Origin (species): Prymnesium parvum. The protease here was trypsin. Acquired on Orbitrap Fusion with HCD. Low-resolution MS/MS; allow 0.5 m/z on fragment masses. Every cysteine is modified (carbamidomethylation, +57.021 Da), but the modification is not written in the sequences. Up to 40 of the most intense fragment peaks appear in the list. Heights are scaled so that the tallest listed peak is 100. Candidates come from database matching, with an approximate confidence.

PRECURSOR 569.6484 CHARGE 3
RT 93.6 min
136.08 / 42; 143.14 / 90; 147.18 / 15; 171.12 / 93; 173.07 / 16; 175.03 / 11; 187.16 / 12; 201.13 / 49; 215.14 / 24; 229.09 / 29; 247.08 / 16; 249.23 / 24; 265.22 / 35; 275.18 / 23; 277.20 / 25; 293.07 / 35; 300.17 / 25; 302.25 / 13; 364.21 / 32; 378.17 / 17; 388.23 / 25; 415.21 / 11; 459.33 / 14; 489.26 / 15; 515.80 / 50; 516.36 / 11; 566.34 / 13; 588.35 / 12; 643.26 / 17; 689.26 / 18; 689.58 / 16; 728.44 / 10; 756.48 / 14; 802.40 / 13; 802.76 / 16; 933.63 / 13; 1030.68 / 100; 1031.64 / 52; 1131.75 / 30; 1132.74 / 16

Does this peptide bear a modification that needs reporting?
No, there is none to report.

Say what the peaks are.
imm(Y) = 136.08, a2 = 143.14, y1 = 147.18, b2 = 171.12, y2 = 275.18, b3 = 300.17, y10³⁺ = 378.17, y3 = 388.23, y4 = 459.33, y9²⁺ = 515.80, y10²⁺ = 566.34, y5 = 588.35, y6 = 689.26, b7-H2O = 756.48, y7 = 802.76, y8 = 933.63, y9 = 1030.68, y9 13C = 1031.64, y10 = 1131.75, y10 13C = 1132.74

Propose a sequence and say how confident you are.
VAEYLTPMLTEALKK
Confidence: 99%

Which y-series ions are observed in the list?
y1, y2, y3, y4, y5, y6, y7, y8, y9 and y10.

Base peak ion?
The annotation at m/z 1030.68 is y9, which stands for the last 9 residues (PMLTEALKK), charge 1+.